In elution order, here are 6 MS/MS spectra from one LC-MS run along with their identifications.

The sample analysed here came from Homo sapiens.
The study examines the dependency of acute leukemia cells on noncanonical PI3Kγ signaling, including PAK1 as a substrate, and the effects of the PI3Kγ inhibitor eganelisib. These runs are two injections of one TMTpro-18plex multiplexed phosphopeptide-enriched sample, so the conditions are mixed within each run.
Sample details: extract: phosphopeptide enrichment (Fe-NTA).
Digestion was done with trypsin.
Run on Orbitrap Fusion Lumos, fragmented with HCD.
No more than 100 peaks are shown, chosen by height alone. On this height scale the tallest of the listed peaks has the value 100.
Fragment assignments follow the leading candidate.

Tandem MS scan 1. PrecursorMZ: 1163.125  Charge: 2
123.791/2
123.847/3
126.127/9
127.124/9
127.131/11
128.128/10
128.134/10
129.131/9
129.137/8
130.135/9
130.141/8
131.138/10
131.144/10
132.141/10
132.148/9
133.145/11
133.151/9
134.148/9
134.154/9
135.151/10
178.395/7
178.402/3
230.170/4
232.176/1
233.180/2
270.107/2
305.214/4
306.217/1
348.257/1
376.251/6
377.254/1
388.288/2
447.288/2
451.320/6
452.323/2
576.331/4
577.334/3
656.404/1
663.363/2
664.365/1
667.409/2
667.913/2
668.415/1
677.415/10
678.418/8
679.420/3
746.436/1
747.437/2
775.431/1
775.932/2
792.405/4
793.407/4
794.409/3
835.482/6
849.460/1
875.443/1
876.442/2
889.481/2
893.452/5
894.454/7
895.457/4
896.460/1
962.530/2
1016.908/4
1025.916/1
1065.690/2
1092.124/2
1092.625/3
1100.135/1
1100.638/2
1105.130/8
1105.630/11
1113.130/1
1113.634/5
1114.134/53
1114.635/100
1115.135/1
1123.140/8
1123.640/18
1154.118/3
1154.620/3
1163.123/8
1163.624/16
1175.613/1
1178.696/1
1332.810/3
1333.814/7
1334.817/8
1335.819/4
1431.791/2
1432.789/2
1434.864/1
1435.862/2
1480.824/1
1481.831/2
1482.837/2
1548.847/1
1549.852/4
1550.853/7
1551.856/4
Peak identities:
y1 +K[+304.2071] 451.320
y3 +PE 677.415
b1 +[+304.2071]-A 376.251
b2 +A 447.288
b3 +E 576.331
b4 +S 663.363
b5 +E 792.405
b6 +T 893.452
y4-H3PO4 746.436
y7-H3PO4 1332.810
b6-H2O 875.443
b10-H3PO4 1548.847
a1 348.257
p-H3PO4²⁺ 1113.130
whole tag 305.214
reporter 126.127
reporter 127.124
reporter 127.131
reporter 128.128
reporter 128.134
reporter 129.131
reporter 129.137
reporter 130.135
reporter 130.141
reporter 131.138
reporter 131.144
reporter 132.141
reporter 132.148
reporter 133.145
reporter 133.151
reporter 134.148
reporter 134.154
reporter 135.151
whole tag isotope 306.217
b1 isotope 377.254
y1 isotope 452.323
b3 isotope 577.334
b4 isotope 664.365
y3 isotope 678.418
y3 2nd isotope 679.420
y4-H3PO4 isotope 747.437
b5 isotope 793.407
b5 2nd isotope 794.409
b6-H2O isotope 876.442
b6 isotope 894.454
b6 2nd isotope 895.457
b6 3rd isotope 896.460
p-H3PO4²⁺ isotope 1113.634
p-H3PO4²⁺ 2nd isotope 1114.134
p-H3PO4²⁺ 3rd isotope 1114.635
y7-H3PO4 isotope 1333.814
y7-H3PO4 2nd isotope 1334.817
y7-H3PO4 3rd isotope 1335.819
b10-H3PO4 isotope 1549.852
b10-H3PO4 2nd isotope 1550.853
b10-H3PO4 3rd isotope 1551.856
Putative peptide: [+304.2071]-AAESETPGK[+304.2071]S[+79.9663]PEK[+304.2071] via the M+2 peak
Estimated confidence: 0.90
PTMs: a TMTpro tag on the N-terminus, a TMTpro tag on K9, phosphorylation on S10 and a TMTpro tag on K13; Explained intensity: 76%; Backbone bonds with an ion: 8 of 12; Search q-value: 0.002; Organism: Homo sapiens; Precursor neutral mass: 2324.235 Da (M+2 peak)

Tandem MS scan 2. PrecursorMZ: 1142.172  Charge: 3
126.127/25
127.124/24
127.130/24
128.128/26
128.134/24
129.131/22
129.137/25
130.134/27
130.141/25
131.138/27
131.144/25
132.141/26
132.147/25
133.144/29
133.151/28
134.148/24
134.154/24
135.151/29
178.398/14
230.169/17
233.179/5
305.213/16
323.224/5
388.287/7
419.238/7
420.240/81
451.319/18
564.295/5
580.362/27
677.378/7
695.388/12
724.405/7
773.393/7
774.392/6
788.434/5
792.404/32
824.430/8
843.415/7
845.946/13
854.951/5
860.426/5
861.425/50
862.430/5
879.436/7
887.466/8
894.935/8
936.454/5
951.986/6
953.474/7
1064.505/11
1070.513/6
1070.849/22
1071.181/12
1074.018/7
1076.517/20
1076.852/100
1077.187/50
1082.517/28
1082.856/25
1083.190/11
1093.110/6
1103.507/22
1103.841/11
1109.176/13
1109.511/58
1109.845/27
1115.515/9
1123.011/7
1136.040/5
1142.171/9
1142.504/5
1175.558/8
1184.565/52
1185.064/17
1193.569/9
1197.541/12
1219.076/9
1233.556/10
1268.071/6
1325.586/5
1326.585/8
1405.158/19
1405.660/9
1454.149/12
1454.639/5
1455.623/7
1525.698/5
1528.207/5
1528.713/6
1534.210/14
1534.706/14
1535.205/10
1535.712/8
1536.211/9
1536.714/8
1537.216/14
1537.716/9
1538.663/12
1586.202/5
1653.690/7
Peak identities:
y1 +K[+304.2071] 451.319
y2 +E 580.362
y3 +D 695.388
y4 +E 824.430
y5 +E 953.474
y6 +E 1082.517
y7 +D 1197.541
y8 +E 1326.585
y9 +E 1455.623
y15²⁺ 1233.556
b1 +[+304.2071]-N[+0.9840] 420.240
b9²⁺ 773.393
b11²⁺ +QD 894.935
y3-H2O 677.378
y5-NH3 936.454
y6-H2O 1064.505
y10-H3PO4 1538.663
y11-H3PO4 1653.690
y14-H3PO4²⁺ 1136.040
y15-H3PO4²⁺ 1184.565
y16-H2O²⁺ 1268.071
y20-H3PO4²⁺ 1454.149
b6-H3PO4 861.425
b9-H3PO4²⁺ 724.405
b10-H3PO4²⁺ 788.434
b11-H3PO4²⁺ 845.946
b15-H3PO4²⁺ 1123.011
p-H3PO4³⁺ 1109.511
p³⁺ 1142.171
whole tag 305.213
reporter 126.127
reporter 127.124
reporter 127.130
reporter 128.128
reporter 128.134
reporter 129.131
reporter 129.137
reporter 130.134
reporter 130.141
reporter 131.138
reporter 131.144
reporter 132.141
reporter 132.147
reporter 133.144
reporter 133.151
reporter 134.148
reporter 134.154
reporter 135.151
b6-H3PO4 isotope 862.430
p-H3PO4³⁺ isotope 1109.845
p³⁺ isotope 1142.504
y15-H3PO4²⁺ isotope 1185.064
y20-H3PO4²⁺ isotope 1454.639
Putative peptide: [+304.2071]-N[+0.9840]GS[+79.9663]LDSPGK[+304.2071]QDT[+79.9663]EEDEEEDEK[+304.2071]
Estimated confidence: 0.90
PTMs: a TMTpro tag on the N-terminus, deamidation on N1, phosphorylation on S3, a TMTpro tag on K9, phosphorylation on T12 and a TMTpro tag on K21; Explained intensity: 63%; Backbone bonds with an ion: 13 of 20; Organism: Homo sapiens; Precursor neutral mass: 3423.494 Da

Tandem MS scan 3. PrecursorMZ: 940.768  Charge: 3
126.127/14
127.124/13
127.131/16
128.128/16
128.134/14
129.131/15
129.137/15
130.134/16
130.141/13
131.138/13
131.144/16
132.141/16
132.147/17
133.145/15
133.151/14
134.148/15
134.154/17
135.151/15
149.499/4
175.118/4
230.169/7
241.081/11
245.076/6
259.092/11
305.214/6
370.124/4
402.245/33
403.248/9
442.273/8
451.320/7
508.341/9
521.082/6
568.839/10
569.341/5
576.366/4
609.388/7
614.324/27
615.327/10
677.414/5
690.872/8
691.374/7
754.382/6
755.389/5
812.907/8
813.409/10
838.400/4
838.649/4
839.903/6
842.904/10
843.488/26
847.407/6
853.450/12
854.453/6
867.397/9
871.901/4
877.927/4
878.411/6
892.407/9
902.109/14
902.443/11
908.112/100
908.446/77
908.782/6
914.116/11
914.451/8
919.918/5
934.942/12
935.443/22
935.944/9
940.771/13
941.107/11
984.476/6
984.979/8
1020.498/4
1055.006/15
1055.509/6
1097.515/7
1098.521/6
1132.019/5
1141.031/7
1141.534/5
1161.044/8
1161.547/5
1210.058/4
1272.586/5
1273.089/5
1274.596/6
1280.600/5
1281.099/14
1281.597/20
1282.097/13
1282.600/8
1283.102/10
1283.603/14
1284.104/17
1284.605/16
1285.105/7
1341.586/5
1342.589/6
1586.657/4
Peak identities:
y1 +R 175.118
y4 +GLG 402.245
y6 +PD 614.324
b1 +[+304.2071]-H 442.273
b4²⁺ +FK[+304.2071]D 568.839
b6²⁺ +ED 690.872
b8²⁺ +ED 812.907
b10²⁺ +ED 934.942
b11²⁺ +V 984.476
y8-H3PO4 754.382
y9-H3PO4 853.450
y11-H3PO4 1097.515
y13-H3PO4 1341.586
whole tag 305.214
reporter 126.127
reporter 127.124
reporter 127.131
reporter 128.128
reporter 128.134
reporter 129.131
reporter 129.137
reporter 130.134
reporter 130.141
reporter 131.138
reporter 131.144
reporter 132.141
reporter 132.147
reporter 133.145
reporter 133.151
reporter 134.148
reporter 134.154
reporter 135.151
y4 isotope 403.248
b4²⁺ isotope 569.341
y6 isotope 615.327
b6²⁺ isotope 691.374
y8-H3PO4 isotope 755.389
b8²⁺ isotope 813.409
y9-H3PO4 isotope 854.453
b10²⁺ isotope 935.443
b10²⁺ 2nd isotope 935.944
b11²⁺ isotope 984.979
y11-H3PO4 isotope 1098.521
y13-H3PO4 isotope 1342.589
Putative peptide: [+304.2071]-HFK[+304.2071]DEDEDEDVAS[+79.9663]PDGLGR via the M+1 peak
Estimated confidence: 0.90
PTMs: a TMTpro tag on the N-terminus, a TMTpro tag on K3 and phosphorylation on S13; Explained intensity: 46%; Backbone bonds with an ion: 9 of 18; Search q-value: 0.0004; Organism: Homo sapiens; Precursor neutral mass: 2819.282 Da (M+1 peak)

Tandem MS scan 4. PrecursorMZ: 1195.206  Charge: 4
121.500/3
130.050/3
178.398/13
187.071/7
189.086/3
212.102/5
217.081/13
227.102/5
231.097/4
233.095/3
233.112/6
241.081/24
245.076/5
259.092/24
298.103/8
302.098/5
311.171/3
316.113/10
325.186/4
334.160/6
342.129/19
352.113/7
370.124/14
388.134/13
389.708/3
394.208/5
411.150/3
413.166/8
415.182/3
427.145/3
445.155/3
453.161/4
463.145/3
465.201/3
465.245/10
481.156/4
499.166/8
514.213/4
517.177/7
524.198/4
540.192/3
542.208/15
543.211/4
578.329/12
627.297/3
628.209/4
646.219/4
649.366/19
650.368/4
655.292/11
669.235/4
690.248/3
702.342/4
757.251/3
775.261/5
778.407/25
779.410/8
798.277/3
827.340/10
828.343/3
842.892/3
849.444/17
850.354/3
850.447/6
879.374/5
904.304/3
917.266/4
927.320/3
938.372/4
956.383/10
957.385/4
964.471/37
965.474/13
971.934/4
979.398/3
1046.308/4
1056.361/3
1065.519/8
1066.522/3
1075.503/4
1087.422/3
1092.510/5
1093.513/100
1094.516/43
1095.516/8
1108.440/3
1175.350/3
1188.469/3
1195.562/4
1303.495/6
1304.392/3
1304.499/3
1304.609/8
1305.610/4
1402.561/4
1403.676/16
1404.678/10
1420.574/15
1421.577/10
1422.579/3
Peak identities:
y2 +DV 233.112
y3 +T 334.160
y4 +M 465.201
y8 879.374
y13 1420.574
b1 +[+304.2071]-C[+57.0215] 465.245
b2 +L 578.329
b3 +A 649.366
b4 +E 778.407
b5 +A 849.444
b6 +D 964.471
b7 +E 1093.513
b9 +PN 1304.609
b10 +V 1403.676
y13-H2O 1402.561
b7-H2O 1075.503
a7 1065.519
internal EAD-H2O 298.103
internal GDE 302.098
internal PNV 311.171
internal EAD 316.113
internal DEP 342.129
internal EEE-H2O 370.124
internal EEE 388.134
internal ADEP 413.166
internal ELGD 415.182
internal EADE 445.155
internal EEEE 517.177
internal PEDAE 542.208
internal PEDAEL 655.292
internal PEDAE isotope 543.211
b3 isotope 650.368
b4 isotope 779.410
b5 isotope 850.447
b6 isotope 965.474
a7 isotope 1066.522
b7 isotope 1094.516
b7 2nd isotope 1095.516
b9 isotope 1305.610
b10 isotope 1404.678
y13 isotope 1421.577
y13 2nd isotope 1422.579
Putative peptide: [+304.2071]-C[+57.0215]LAEADEPNVT[+79.9663]S[+79.9663]EEEEEEEEEEEGEPEDAELGDEMTDV via the M+1 peak
Estimated confidence: 0.90
PTMs: a TMTpro tag on the N-terminus, carbamidomethylation on C1, phosphorylation on T11 and phosphorylation on S12; Explained intensity: 64%; Backbone bonds with an ion: 14 of 37; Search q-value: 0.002; Organism: Homo sapiens; Precursor neutral mass: 4776.795 Da (M+1 peak)

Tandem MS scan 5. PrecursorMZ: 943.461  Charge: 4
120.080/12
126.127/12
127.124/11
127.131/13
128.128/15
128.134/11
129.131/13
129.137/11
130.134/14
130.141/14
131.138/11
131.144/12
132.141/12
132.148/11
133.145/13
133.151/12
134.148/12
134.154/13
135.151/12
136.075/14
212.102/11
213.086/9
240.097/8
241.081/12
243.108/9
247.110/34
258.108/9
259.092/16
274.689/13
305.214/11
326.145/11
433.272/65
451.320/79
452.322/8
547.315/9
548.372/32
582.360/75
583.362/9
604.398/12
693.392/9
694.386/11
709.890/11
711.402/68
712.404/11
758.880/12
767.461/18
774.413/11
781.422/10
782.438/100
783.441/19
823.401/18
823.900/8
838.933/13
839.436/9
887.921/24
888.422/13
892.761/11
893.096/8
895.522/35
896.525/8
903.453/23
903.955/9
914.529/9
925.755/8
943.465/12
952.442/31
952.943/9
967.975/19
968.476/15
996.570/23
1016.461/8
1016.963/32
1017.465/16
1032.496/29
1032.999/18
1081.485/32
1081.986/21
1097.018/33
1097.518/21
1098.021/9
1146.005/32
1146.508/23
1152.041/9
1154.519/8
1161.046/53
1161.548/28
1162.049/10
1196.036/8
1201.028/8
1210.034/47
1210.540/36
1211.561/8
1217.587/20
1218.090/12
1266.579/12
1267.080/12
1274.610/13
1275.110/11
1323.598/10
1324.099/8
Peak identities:
y1 +K[+304.2071] 451.320
y2 +M 582.360
y3 +E 711.402
y4 +A 782.438
y5 +L 895.522
y6 +T 996.570
b1 +[+304.2071]-Q 433.272
b7²⁺ 758.880
b8²⁺ +E 823.401
b9²⁺ +E 887.921
b10²⁺ +E 952.442
b11²⁺ +E 1016.963
b12²⁺ +E 1081.485
b13²⁺ +E 1146.005
b14²⁺ +Q 1210.034
b15²⁺ +L 1266.579
b16²⁺ +N 1323.598
y3-H2O 693.392
b7-H3PO4²⁺ 709.890
b8-H3PO4²⁺ 774.413
b9-H3PO4²⁺ 838.933
b10-H3PO4²⁺ 903.453
b11-H3PO4²⁺ 967.975
b12-H3PO4²⁺ 1032.496
b13-H3PO4²⁺ 1097.018
b14-H3PO4²⁺ 1161.046
b14-H2O²⁺ 1201.028
b15-H3PO4²⁺ 1217.587
b16-H3PO4²⁺ 1274.610
internal EQ-H2O 240.097
internal EE-H2O 241.081
internal NQ 243.108
internal EQ 258.108
internal EE 259.092
whole tag 305.214
reporter 126.127
reporter 127.124
reporter 127.131
reporter 128.128
reporter 128.134
reporter 129.131
reporter 129.137
reporter 130.134
reporter 130.141
reporter 131.138
reporter 131.144
reporter 132.141
reporter 132.148
reporter 133.145
reporter 133.151
reporter 134.148
reporter 134.154
reporter 135.151
y1 isotope 452.322
y2 isotope 583.362
y3 isotope 712.404
y4 isotope 783.441
b8²⁺ isotope 823.900
b9-H3PO4²⁺ isotope 839.436
b9²⁺ isotope 888.422
y5 isotope 896.525
b10-H3PO4²⁺ isotope 903.955
b10²⁺ isotope 952.943
b11-H3PO4²⁺ isotope 968.476
b11²⁺ isotope 1017.465
b12-H3PO4²⁺ isotope 1032.999
b12²⁺ isotope 1081.986
b13-H3PO4²⁺ isotope 1097.518
b13-H3PO4²⁺ 2nd isotope 1098.021
b13²⁺ isotope 1146.508
b14-H3PO4²⁺ isotope 1161.548
b14-H3PO4²⁺ 2nd isotope 1162.049
b14²⁺ isotope 1210.540
b15-H3PO4²⁺ isotope 1218.090
b15²⁺ isotope 1267.080
b16-H3PO4²⁺ isotope 1275.110
b16²⁺ isotope 1324.099
Putative peptide: [+304.2071]-QPS[+79.9663]K[+304.2071]EEEEEEEEEQLNQTLAEMK[+304.2071] via the M+1 peak
Estimated confidence: 0.99
PTMs: a TMTpro tag on the N-terminus, phosphorylation on S3, a TMTpro tag on K4 and a TMTpro tag on K23; Explained intensity: 85%; Backbone bonds with an ion: 17 of 22; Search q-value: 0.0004; Organism: Homo sapiens; Precursor neutral mass: 3769.815 Da (M+1 peak)

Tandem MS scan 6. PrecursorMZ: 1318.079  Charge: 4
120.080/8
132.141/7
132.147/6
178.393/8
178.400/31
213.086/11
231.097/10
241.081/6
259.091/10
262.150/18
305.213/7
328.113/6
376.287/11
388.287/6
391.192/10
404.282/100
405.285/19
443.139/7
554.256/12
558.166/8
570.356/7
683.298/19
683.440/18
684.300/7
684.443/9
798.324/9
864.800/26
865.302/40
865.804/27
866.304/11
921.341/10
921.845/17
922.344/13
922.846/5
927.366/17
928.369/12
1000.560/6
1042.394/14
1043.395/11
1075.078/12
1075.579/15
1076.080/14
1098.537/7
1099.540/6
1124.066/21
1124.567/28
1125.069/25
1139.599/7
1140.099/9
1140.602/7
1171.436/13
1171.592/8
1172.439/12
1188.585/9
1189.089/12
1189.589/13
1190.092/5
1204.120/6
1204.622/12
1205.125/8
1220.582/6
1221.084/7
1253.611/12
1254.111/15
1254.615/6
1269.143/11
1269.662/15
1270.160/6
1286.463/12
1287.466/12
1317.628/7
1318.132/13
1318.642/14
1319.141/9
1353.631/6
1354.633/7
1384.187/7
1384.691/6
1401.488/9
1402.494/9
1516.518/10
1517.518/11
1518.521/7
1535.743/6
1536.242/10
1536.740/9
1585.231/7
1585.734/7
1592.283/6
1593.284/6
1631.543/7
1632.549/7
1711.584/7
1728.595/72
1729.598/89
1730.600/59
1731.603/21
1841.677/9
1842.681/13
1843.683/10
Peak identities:
y2 +SR 262.150
y3 +E 391.192
y4 +Y 554.256
y5 +E 683.298
y6 +D 798.324
y7 +E 927.366
y8 +D 1042.394
y9 +E 1171.436
y10 +D 1286.463
y11 +D 1401.488
y12 +D 1516.518
y13 +D 1631.543
y14 +P 1728.595
y14²⁺ 864.800
y15 +L 1841.677
y15²⁺ 921.341
b1 +[+304.2071]-V 404.282
b7 1098.537
b14²⁺ 1124.066
b15²⁺ +E 1188.585
b3-H3PO4 570.356
b4-H3PO4 683.440
b7-H3PO4 1000.560
b14-H3PO4²⁺ 1075.078
b15-H3PO4²⁺ 1139.599
b16-H3PO4²⁺ 1204.120
a1 376.287
internal PD 213.086
internal TE 231.097
internal EE-H2O 241.081
internal EE 259.091
internal PDD 328.113
internal PDDD 443.139
internal PDDDD 558.166
imm F 120.080
whole tag 305.213
reporter 132.141
reporter 132.147
b1 isotope 405.285
y5 isotope 684.300
b4-H3PO4 isotope 684.443
y14²⁺ isotope 865.302
y14²⁺ 2nd isotope 865.804
y14²⁺ 3rd isotope 866.304
y15²⁺ isotope 921.845
y15²⁺ 2nd isotope 922.344
y15²⁺ 3rd isotope 922.846
y7 isotope 928.369
y8 isotope 1043.395
b14-H3PO4²⁺ isotope 1075.579
b14-H3PO4²⁺ 2nd isotope 1076.080
b7 isotope 1099.540
b14²⁺ isotope 1124.567
b14²⁺ 2nd isotope 1125.069
b15-H3PO4²⁺ isotope 1140.099
b15-H3PO4²⁺ 2nd isotope 1140.602
y9 isotope 1172.439
b15²⁺ isotope 1189.089
b15²⁺ 2nd isotope 1189.589
b15²⁺ 3rd isotope 1190.092
b16-H3PO4²⁺ isotope 1204.622
b16-H3PO4²⁺ 2nd isotope 1205.125
y10 isotope 1287.466
y11 isotope 1402.494
y12 isotope 1517.518
y12 2nd isotope 1518.521
y13 isotope 1632.549
y14 isotope 1729.598
y14 2nd isotope 1730.600
y14 3rd isotope 1731.603
y15 isotope 1842.681
y15 2nd isotope 1843.683
Putative peptide: [+304.2071]-VPS[+79.9663]ISTETEEEEVK[+304.2071]EEETETSDLFLPDDDDEDEDEYESR via the M+1 peak
Estimated confidence: 0.98
PTMs: a TMTpro tag on the N-terminus, phosphorylation on S3 and a TMTpro tag on K14; Explained intensity: 82%; Backbone bonds with an ion: 18 of 38; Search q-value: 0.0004; Organism: Homo sapiens; Precursor neutral mass: 5268.287 Da (M+1 peak)